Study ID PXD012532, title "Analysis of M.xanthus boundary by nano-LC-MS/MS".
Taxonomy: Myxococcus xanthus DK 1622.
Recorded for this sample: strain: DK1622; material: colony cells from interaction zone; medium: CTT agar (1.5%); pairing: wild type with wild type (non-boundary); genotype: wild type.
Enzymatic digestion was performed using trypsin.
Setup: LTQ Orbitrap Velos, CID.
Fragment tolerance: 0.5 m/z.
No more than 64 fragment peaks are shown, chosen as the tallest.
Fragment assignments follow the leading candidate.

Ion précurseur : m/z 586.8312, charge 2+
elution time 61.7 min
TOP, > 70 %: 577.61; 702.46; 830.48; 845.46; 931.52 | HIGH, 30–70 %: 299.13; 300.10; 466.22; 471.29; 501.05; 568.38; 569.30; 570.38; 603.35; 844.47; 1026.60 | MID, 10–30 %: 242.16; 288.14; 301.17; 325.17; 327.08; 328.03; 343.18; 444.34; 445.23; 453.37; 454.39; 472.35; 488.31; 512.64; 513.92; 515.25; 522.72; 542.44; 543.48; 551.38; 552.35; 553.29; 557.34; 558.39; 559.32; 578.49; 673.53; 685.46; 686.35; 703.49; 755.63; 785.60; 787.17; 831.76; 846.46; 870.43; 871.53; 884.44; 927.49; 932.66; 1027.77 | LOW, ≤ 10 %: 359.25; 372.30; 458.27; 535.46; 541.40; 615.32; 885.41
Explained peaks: 359.25 [y3]; 488.31 [y4]; 603.35 [y5]; 702.46 [y6]; 830.48 [y7]; 931.52 [y8]; 466.22 [y8^2]; 551.38 [y10^2]; 242.16 [b3]; 343.18 [b4]; 471.29 [b5]; 685.46 [b7]; 927.49 [b9]; 1026.60 [b10]; 325.17 [b4-H2O]; 553.29 [b6-NH3]; 577.61 [prec-H2O^2]; 703.49 [y6 13C]; 932.66 [y8 13C]; 1027.77 [b10 13C]
Assignment: AGITQVDEIVK 0.99
Mods: none
Formula: C51H89N13O18
Precursor mass error: +2.6 ppm
Explained intensity: 42%
Bonds covered: 9 of 10
Source protein: Ribosome-recycling factor (frr, Q1D1I2)
Protein's organism: Myxococcus xanthus
Measured neutral mass: 1171.648 Da
Stretches of unproven order: G2-I3